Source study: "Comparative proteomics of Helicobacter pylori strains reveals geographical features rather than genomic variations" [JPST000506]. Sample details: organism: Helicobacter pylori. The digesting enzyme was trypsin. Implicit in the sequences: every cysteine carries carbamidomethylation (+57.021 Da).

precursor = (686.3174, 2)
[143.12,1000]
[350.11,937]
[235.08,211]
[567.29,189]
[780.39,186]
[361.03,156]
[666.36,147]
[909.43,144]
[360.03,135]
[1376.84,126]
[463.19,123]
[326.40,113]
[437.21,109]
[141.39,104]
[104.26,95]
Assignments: 567.29 = y5 | 666.36 = y6 +V | 780.39 = y7 +N | 909.43 = y8 +E | 235.08 = b2 +HN(-17.03) | 350.11 = b3 +D | 463.19 = b4 +L
Top hit: HN(-17.03)DLENVGYTAR [likely, 75%]
Precursor neutral mass: 1370.620 Da